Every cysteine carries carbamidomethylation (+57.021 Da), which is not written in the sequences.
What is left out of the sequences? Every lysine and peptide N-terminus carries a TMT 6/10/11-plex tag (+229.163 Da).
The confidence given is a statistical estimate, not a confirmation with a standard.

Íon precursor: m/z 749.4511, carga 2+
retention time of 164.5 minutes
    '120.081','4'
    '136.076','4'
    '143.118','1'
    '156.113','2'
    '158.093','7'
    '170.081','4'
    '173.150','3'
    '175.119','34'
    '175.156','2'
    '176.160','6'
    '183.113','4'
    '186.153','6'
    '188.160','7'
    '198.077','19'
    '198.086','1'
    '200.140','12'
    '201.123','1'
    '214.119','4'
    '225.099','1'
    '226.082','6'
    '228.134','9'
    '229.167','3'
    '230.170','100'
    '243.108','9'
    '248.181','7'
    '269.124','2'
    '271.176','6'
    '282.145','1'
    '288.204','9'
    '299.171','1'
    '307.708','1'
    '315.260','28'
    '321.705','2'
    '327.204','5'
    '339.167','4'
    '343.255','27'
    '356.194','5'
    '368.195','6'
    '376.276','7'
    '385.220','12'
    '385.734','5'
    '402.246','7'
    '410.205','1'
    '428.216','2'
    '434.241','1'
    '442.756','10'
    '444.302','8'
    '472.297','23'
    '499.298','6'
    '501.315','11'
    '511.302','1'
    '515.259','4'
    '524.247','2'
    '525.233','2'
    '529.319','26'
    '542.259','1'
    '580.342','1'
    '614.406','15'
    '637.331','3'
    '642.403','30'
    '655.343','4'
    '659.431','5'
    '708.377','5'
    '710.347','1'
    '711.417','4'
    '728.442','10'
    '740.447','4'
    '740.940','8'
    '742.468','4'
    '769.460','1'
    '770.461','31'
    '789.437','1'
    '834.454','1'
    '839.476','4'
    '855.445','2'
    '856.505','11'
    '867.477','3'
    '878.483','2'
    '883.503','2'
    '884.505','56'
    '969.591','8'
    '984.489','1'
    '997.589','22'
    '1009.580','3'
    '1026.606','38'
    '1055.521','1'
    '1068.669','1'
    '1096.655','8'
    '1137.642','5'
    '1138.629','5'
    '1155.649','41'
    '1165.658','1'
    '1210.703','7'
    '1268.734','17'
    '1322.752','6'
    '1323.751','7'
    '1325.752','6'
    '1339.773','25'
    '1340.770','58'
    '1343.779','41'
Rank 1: IEGLQNLVNLR
Confidence in the match: 99%
Not ruled out: none close
Error: -0.1 ppm
Share of listed intensity explained: 67%
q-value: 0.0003
Protein match: Protein phosphatase 1 regulatory subunit 7 (PPP1R7, Q15435)
Position in protein: 245-255
Species: Homo sapiens
Residues whose order the peaks leave open: none
Fragment assignments:
158.093	y(1)-NH3
175.119	y(1)
200.140	internal NL-CO
214.119	internal VN
228.134	internal NL
230.170	cleaved tag
243.108	internal QN
271.176	y(2)-NH3
288.204	y(2)
299.171	internal GLQ
315.260	a(1)
327.204	internal NLV
343.255	b(1)
356.194	internal LQN
385.220	y(3)-NH3
402.246	y(3)
428.216	internal EGLQ
444.302	a(2)
472.297	b(2)
501.315	y(4)
529.319	b(3)
614.406	a(4)
642.403	b(4)
711.417	y(6)-NH3
728.442	y(6)
740.447	prec-H2O^2
740.940	prec-NH3^2
742.468	a(5)
770.461	b(5)
839.476	y(7)-NH3
856.505	y(7)
867.477	b(6)-NH3
884.505	b(6)
969.591	y(8)
997.589	b(7)
1009.580	y(9)-NH3
1026.606	y(9)
1068.669	a(8)
1096.655	b(8)
1137.642	y(10)-H2O
1138.629	y(10)-NH3
1155.649	y(10)
1210.703	b(9)

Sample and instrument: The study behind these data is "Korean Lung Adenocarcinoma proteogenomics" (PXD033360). The material is from Homo sapiens. Proteogenomic study of lung adenocarcinoma in never-smokers lacking EGFR and ALK alterations, integrating genome, transcriptome and TMT-based proteome and phosphoproteome of tumors and adjacent normal tissue. Tumors were classified into proliferation, immune, angiogenesis and metabolism subgroups with distinct outcomes. Each run is one high-pH fraction of a TMT 10-plex set mixing several patients' samples. Conditions of this sample: material: lung tissue; clinical group: never-smoker lung adenocarcinoma without EGFR or ALK alteration; extract: tryptic peptides, high-pH reversed-phase fraction, global proteome; fraction: 20. The digestion used trypsin. Setup: Q Exactive, HCD.